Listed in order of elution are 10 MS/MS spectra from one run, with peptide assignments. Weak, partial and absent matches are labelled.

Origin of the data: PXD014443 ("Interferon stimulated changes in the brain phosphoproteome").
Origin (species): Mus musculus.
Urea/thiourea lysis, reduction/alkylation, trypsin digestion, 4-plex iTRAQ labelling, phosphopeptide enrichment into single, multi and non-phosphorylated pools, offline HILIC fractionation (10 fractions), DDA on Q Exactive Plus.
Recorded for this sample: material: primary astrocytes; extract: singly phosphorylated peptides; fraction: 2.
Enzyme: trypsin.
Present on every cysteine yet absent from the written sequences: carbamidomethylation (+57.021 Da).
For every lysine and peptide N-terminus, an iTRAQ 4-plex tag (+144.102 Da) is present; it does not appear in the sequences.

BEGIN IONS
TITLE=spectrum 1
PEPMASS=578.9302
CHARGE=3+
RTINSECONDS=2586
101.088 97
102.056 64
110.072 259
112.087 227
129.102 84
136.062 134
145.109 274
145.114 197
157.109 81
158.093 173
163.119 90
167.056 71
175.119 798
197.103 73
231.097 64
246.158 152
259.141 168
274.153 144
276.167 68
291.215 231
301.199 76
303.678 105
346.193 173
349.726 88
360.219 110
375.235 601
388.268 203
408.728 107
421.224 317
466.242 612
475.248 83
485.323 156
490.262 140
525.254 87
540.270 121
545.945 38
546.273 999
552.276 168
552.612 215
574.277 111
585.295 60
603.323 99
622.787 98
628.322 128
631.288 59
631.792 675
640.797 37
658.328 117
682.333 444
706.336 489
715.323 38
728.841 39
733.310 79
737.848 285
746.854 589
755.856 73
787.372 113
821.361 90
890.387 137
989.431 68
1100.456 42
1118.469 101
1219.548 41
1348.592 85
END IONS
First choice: EGGSKS[Phospho]DSEDVTR, 0.90 or EGGS[Phospho]KSDSEDVTR, 0.10
Mods: phosphorylation on S6
Explained intensity: 55%
Source protein: Homeobox protein Meis1 (Meis1, Q60954)
Location: 191-203
Fragment annotation for the first candidate: y1 175.119, y2 276.167, y3 375.235, y4 490.262, y6 706.336, y7 821.361, b1 274.153, y1-H2O 157.109, y1-NH3 158.093, y2-NH3 259.141, y8-H3PO4 890.387, y12-H3PO4++ 682.333, b6-H3PO4++ 408.728, b7-H3PO4++ 466.242, b9-H3PO4++ 574.277, b10-H3PO4++ 631.792, a1 246.158, parent-H3PO4+++ 546.273, imm(E) 102.056, imm(R-NH3) 112.087, cleaved tag 145.109

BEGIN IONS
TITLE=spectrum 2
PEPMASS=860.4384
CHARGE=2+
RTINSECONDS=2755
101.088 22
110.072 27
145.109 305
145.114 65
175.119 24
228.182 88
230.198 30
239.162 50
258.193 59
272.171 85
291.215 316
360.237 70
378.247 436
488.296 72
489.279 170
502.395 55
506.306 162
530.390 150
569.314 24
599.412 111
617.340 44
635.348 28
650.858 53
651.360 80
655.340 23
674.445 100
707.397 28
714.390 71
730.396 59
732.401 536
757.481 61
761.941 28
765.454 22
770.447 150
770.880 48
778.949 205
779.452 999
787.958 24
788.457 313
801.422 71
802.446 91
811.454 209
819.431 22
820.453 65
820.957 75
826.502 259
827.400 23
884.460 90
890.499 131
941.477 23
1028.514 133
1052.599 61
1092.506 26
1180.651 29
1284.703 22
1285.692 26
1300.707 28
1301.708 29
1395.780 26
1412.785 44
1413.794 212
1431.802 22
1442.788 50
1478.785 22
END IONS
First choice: LKSGM[Oxidation]S[Phospho]PEQSK, 0.95
Mods: oxidation on M5 and phosphorylation on S6
Explained intensity: 46%
Source protein: Serine/arginine repetitive matrix protein 2 (Srrm2, Q8BTI8)
Location: 1092-1102
Fragment annotation: y1 291.215, y2 378.247, y3 506.306, y4 635.348, y5 732.401, b1 258.193, b2 530.390, b4 674.445, y2-H2O 360.237, y3-H2O 488.296, y3-NH3 489.279, y4-H2O 617.340, y5-H2O 714.390, y6-H3PO4 801.422, y9-H3PO4 1092.506, b3-H2O 599.412, b5-CH4SO 757.481, b6-H3PO4 890.499, a1 230.198, a2 502.395, parent-H3PO4++ 811.454, cleaved tag 145.109

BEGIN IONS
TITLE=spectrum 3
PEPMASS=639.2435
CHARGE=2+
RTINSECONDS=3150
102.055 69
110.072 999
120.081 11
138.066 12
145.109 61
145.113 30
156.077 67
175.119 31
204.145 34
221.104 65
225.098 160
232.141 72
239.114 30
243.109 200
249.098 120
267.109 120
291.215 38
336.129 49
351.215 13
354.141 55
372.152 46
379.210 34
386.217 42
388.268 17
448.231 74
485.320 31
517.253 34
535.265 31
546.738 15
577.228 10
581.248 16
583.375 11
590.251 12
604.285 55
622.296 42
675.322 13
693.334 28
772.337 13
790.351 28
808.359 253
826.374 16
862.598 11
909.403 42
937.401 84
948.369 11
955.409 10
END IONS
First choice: SFS[Phospho]SSADEHS, 0.80 or SFSS[Phospho]SADEHS, 0.10 or SFSSS[Phospho]ADEHS, 0.05
Source protein: Small glutamine-rich tetratricopeptide repeat-containing protein beta (Sgtb, Q8VD33)
Location: 295-304
Fragment annotation for the first candidate: y2 243.109, y3 372.152, b1 232.141, b2 379.210, y2-H2O 225.098, y3-H2O 354.141, y9-H3PO4 948.369, b3-H3PO4 448.231, b4-H3PO4 535.265, b5-H3PO4 622.296, b6-H3PO4 693.334, b7-H3PO4 808.359, b8-H3PO4 937.401, a1 204.145, a2 351.215, parent-H3PO4++ 590.251, int EH-CO 239.114, int EH-H2O 249.098, int EH 267.109, imm(E) 102.055, imm(H) 110.072, imm(F) 120.081, cleaved tag 145.109

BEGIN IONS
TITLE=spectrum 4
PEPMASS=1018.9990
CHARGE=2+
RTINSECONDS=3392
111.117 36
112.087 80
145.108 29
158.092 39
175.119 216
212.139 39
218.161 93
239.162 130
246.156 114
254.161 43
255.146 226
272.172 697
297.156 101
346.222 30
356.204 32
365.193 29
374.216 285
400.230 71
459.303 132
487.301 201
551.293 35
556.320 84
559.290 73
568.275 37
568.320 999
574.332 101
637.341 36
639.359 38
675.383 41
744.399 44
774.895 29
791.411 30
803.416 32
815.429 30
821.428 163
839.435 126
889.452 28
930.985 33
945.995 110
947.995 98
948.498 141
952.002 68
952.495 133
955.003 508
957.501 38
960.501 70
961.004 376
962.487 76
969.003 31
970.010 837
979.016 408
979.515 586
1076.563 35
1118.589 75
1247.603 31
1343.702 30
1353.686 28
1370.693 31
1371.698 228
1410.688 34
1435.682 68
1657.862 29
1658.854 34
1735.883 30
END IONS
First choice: TQLSTSAERPSS[Phospho]PAQPR, 0.98
Mods: phosphorylation on S12
Explained intensity: 59%
Source protein: MRN complex-interacting protein (Mrnip, Q9D1F5)
Location: 129-145
Fragment annotation: y1 175.119, y2 272.172, y3 400.230, y5 568.320, b1 246.156, b2 374.216, b3 487.301, b4 574.332, b5 675.383, b8 962.487, b9 1118.589, y1-NH3 158.092, y2-H2O 254.161, y2-NH3 255.146, y5-NH3 551.293, y6-H3PO4 637.341, y8-H3PO4 821.428, b2-H2O 356.204, b4-H2O 556.320, b6-H2O 744.399, b12-H3PO4 1371.698, a1 218.161, a2 346.222, a3 459.303, parent-H3PO4++ 970.010, int PAQ 297.156, imm(R-NH3) 112.087, cleaved tag 145.108

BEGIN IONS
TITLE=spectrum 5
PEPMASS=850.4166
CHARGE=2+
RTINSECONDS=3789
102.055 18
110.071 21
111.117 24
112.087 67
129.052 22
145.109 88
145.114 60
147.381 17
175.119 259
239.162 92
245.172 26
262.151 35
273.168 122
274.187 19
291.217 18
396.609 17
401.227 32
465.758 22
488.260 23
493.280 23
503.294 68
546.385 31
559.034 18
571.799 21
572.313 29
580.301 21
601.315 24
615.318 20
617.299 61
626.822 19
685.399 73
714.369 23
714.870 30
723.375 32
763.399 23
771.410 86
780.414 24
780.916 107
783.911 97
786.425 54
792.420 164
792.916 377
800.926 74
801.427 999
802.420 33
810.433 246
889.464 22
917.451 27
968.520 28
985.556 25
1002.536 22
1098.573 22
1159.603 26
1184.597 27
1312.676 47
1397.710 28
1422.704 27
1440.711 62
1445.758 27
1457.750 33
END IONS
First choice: QQSESGRLS[Phospho]LGASR, 0.98
Mods: phosphorylation on S9
Explained intensity: 50%
Source protein: Mitogen-activated protein kinase kinase kinase 7 (Map3k7, Q62073)
Location: 359-372
Fragment annotation: y1 175.119, y2 262.151, y5 503.294, b1 273.168, b2 401.227, b3 488.260, b4 617.299, b7 917.451, y6-H3PO4 572.313, y7-H3PO4 685.399, y10-H3PO4 985.556, y10-H3PO4++ 493.280, y12-H3PO4++ 601.315, b13-H3PO4++ 714.369, a1 245.172, a7 889.464, parent-H3PO4++ 801.427, imm(E) 102.055, imm(R-NH3) 112.087, cleaved tag 145.109, b13-H3PO4++ iso1 714.870

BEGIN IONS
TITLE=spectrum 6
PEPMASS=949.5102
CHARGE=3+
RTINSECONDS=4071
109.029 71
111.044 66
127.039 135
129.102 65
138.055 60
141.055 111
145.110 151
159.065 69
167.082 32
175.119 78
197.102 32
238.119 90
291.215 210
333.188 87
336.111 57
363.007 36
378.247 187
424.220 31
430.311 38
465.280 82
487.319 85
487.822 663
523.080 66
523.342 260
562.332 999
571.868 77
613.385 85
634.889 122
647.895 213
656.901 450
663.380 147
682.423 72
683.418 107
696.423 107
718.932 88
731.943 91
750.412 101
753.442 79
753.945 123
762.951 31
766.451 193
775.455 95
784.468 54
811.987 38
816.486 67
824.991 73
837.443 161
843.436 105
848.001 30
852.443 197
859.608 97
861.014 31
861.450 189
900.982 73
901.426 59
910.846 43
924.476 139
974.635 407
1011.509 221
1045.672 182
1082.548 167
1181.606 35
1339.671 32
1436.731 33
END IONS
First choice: GLKKDAPTS[Phospho]PASVASSSSTPSSK, 0.55 or GLKKDAPT[Phospho]SPASVASSSSTPSSK, 0.40
Source protein: Transducin-like enhancer protein 3 (Tle3, Q08122)
Location: 278-300
Fragment annotation for the first candidate: y1 291.215, y2 378.247, y3 465.280, y4 562.332, y5 663.380, y6 750.412, y7 837.443, y8 924.476, y9 1011.509, y10 1082.548, y11 1181.606, y13 1339.671, y14 1436.731, y17++ 901.426, b4 859.608, b4++ 430.311, b5 974.635, b5++ 487.822, b6 1045.672, b6++ 523.342, b7++ 571.868, b8-H2O++ 613.385, b9-H3PO4++ 656.901, b12-H3PO4++ 784.468, cleaved tag 145.110

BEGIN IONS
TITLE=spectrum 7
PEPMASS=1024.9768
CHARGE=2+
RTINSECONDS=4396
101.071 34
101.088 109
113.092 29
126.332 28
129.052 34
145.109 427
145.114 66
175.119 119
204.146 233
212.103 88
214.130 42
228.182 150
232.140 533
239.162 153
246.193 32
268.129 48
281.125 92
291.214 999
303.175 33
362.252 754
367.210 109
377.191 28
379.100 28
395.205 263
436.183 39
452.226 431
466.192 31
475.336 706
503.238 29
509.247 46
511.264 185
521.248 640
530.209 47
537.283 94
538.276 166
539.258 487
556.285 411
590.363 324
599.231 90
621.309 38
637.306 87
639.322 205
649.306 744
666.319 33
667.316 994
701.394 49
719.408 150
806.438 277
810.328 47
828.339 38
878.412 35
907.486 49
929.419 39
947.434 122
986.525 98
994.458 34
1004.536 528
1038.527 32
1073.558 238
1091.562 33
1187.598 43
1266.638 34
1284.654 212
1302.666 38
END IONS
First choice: SYGSQPNS[Phospho]PTSEDLAK, 0.99
Mods: phosphorylation on S8
Explained intensity: 82%
Source protein: Cingulin-like protein 1 (Cgnl1, Q6AW69)
Location: 196-211
Fragment annotation: y1 291.214, y2 362.252, y3 475.336, y4 590.363, y5 719.408, y6 806.438, y7 907.486, y8 1004.536, b1 232.140, b2 395.205, b3 452.226, b4 539.258, b5 667.316, b7 878.412, y5-H2O 701.394, y8-H2O 986.525, y9-H3PO4 1073.558, y9-H3PO4++ 537.283, y10-H3PO4 1187.598, y11-H3PO4 1284.654, b2-H2O 377.191, b4-H2O 521.248, b5-H2O 649.306, b8-H3PO4 947.434, a1 204.146, a2 367.210, a4 511.264, a5 639.322, int PN 212.103, int PNS[Phospho] 379.100, int YGSQ 436.183, int PTSED 530.209, imm(Q) 101.071, cleaved tag 145.109

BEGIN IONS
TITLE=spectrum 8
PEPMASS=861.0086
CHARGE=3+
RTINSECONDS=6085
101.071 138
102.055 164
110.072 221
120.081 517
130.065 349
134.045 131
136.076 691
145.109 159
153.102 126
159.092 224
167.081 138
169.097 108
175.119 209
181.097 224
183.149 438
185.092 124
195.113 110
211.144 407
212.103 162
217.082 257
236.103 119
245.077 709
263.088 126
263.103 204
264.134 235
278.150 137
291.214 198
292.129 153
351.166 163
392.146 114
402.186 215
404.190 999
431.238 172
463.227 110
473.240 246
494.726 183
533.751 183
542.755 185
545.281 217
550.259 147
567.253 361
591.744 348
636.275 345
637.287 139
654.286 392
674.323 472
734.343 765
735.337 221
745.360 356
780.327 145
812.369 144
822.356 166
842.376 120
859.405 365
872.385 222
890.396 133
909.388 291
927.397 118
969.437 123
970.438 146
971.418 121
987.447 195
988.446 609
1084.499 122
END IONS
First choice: GSDYSWSYQT[Phospho]PPSS[Phospho]PSSSNSR, 0.60 or GSDYSWSY[Phospho]QTPPSS[Phospho]PSSSNSR, 0.25 or GSDYSWSYQT[Phospho]PPS[Phospho]SPSSSNSR, 0.05
Source protein: Protein MTSS 2 (Mtss2, Q6P9S0)
Location: 248-268
Fragment annotation for the first candidate: y1 175.119, y4 463.227, y5 550.259, y6 637.287, y7 734.343, y11++ 591.744, b3 404.190, b4 567.253, b5 654.286, b7 927.397, y8-H3PO4++ 402.186, y9-H3PO4 890.396, y10-H3PO4 987.447, y11-H3PO4 1084.499, y11-H3PO4++ 542.755, b5-H2O 636.275, b6-H2O 822.356, b7-H2O 909.388, imm(Q) 101.071, imm(Y) 136.076, imm(W) 159.092, cleaved tag 145.109

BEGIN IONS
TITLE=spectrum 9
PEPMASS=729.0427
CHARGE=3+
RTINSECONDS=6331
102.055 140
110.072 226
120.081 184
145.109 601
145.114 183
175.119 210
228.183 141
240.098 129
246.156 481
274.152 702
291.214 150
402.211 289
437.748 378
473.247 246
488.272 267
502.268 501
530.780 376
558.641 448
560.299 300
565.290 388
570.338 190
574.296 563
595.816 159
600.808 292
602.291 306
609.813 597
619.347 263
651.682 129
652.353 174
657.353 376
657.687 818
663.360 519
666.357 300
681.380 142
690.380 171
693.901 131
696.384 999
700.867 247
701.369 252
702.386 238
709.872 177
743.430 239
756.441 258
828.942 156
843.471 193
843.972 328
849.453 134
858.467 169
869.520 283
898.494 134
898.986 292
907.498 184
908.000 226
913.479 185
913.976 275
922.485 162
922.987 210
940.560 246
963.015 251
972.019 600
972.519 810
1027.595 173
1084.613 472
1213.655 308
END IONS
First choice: EQAEKEGSALSVRIS[Phospho]NV, 0.90 or EQAEKEGSALS[Phospho]VRISNV, 0.05
Mods: phosphorylation on S15
Explained intensity: 58%
Source protein: ATP-sensitive inward rectifier potassium channel 10 (Kcnj10, Q9JM63)
Location: 363-379
Fragment annotation for the first candidate: b1 274.152, b2 402.211, b3 473.247, b4 602.291, b5++ 437.748, b6++ 502.268, b7++ 530.780, b8++ 574.296, b9++ 609.813, b10++ 666.357, b11++ 709.872, y5-H3PO4 570.338, y7-H3PO4 756.441, y8-H3PO4 869.520, y9-H3PO4 940.560, y10-H3PO4 1027.595, y11-H3PO4 1084.613, y12-H3PO4 1213.655, y13-H3PO4++ 743.430, y15-H3PO4++ 843.471, y16-H3PO4++ 907.498, b8-H2O++ 565.290, b9-H2O++ 600.808, b10-H2O++ 657.353, b11-H2O++ 700.867, b13-NH3++ 828.942, a1 246.156, parent-H3PO4+++ 696.384, imm(E) 102.055, cleaved tag 145.109, b11-H2O++ iso1 701.369, y15-H3PO4++ iso1 843.972, y16-H3PO4++ iso1 908.000

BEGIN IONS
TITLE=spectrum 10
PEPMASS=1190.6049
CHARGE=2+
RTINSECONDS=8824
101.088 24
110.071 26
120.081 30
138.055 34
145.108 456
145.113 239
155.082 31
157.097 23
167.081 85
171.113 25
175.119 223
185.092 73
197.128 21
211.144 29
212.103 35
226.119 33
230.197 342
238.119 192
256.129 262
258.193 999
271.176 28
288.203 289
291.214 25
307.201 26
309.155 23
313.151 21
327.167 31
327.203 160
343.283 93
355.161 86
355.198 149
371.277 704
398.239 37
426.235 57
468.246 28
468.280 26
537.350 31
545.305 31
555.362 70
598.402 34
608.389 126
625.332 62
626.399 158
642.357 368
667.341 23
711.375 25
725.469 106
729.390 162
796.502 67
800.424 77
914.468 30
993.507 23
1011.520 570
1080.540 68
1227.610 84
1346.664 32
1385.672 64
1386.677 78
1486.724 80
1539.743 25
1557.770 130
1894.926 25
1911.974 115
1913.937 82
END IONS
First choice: LIPSAVATGTFS[Phospho]PNASPGAEIR, 0.98
Mods: phosphorylation on S12
Explained intensity: 87%
Source protein: Serine/threonine-protein kinase N1 (Pkn1, P70268)
Location: 525-546
Fragment annotation: y1 175.119, y2 288.203, y5 545.305, y6 642.357, y7 729.390, y8 800.424, y9 914.468, y10 1011.520, b1 258.193, b2 371.277, b4 555.362, b5 626.399, b6 725.469, b7 796.502, y2-NH3 271.176, y6-NH3 625.332, y7-H2O 711.375, y10-H2O 993.507, y11-H3PO4 1080.540, y12-H3PO4 1227.610, y14-H3PO4 1385.672, y15-H3PO4 1486.724, y16-H3PO4 1557.770, b4-H2O 537.350, b5-H2O 608.389, a1 230.197, a2 343.283, a5 598.402, int PG 155.082, int PS-CO 157.097, int PS-H2O 167.081, int AV 171.113, int PS 185.092, int IP 211.144, int PN 212.103, int PGA 226.119, int PSA-H2O 238.119, int PSA 256.129, int ASPG 313.151, int PGAE 355.161, int PSAV 355.198, int PSAVA 426.235, int PGAEI 468.246, imm(F) 120.081, cleaved tag 145.108, y14-H3PO4 iso1 1386.677